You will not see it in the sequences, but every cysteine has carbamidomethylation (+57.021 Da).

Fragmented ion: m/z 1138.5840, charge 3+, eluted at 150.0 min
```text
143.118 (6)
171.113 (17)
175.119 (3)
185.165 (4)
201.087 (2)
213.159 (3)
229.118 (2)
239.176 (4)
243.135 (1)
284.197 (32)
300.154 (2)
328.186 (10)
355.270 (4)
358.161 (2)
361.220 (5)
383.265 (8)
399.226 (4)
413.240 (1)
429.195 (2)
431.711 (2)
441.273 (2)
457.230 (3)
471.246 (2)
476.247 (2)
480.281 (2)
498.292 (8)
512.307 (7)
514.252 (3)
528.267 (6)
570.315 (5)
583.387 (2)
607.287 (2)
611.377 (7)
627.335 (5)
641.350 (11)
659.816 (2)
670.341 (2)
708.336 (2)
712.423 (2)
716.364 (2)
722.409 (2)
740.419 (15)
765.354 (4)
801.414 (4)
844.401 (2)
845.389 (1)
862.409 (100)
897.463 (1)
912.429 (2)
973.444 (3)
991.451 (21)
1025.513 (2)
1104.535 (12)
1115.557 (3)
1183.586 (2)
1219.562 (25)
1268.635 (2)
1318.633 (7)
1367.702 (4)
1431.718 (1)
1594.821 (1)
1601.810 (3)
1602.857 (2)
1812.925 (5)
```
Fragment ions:
* 175.119 = y1
* 185.165 = internal LV-CO
* 201.087 = internal EA
* 213.159 = internal LV
* 229.118 = internal DL
* 243.135 = internal LE
* 328.186 = internal LVD
* 358.161 = internal DLE
* 361.220 = y3
* 431.711 = y8 2+
* 441.273 = internal ILVD
* 457.230 = internal VDLE
* 476.247 = y4
* 607.287 = y5
* 659.816 = y12 2+
* 708.336 = y6
* 716.364 = y13 2+
* 765.354 = y7
* 844.401 = y8-H2O
* 845.389 = y8-NH3
* 862.409 = y8
* 973.444 = y9-H2O
* 991.451 = y9
* 1104.535 = y10
* 1219.562 = y11
* 1318.633 = y12
* 1431.718 = y13
Likeliest peptide: ISVYYNEATGGKYVPRAILVDLEPGTMDSVR, probability 0.90
Mods: none; Elemental formula: C152H241N39O48S; Theoretical neutral mass: 3412.7337 Da; Error: -1.0 ppm; Intensity explained: 54%; Protein: Tubulin beta chain (TUBB, P07437); Protein positions: 47-77

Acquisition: Taxonomy: Homo sapiens. Recorded for this sample: material: colorectal tissue, microdissected cells (FFPE); clinical group: cancer. Proteins were subjected to digestion with trypsin. The method of fragmentation was HCD.